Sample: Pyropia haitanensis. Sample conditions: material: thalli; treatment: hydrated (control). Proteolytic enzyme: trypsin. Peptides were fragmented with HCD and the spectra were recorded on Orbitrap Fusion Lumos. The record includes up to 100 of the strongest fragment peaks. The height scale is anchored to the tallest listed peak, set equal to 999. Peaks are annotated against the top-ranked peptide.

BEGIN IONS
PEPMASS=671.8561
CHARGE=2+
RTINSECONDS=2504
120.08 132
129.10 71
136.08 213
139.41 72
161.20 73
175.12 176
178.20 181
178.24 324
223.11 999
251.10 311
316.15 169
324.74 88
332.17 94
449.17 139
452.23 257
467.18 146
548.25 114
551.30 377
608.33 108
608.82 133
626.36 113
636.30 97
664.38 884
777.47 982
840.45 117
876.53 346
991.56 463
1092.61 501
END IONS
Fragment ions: y(1) +R 175.12 | y(3) +YN 452.23 | y(4) +V 551.30 | y(5) +L 664.38 | y(6) +I 777.47 | y(7) +V 876.53 | y(8) +D 991.56 | y(9) +T 1092.61 | b(2) +SY 251.10 | b(4) +TD 467.18 | b(4)-H2O 449.17 | a(2) 223.11 | internal TDV 316.15 | Imm-Y 136.08
Proposed peptide: SYTDVILVYNR
Confidence: firm
PTMs: none
Calculated monoisotopic mass: 1341.6929 Da
Mass error: +3.6 ppm
Share of listed intensity explained: 78%
Bonds covered: 8 of 10
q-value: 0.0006
Observed mass: 1341.698 Da
Order not shown by the fragments: S1-Y2, Y9-N10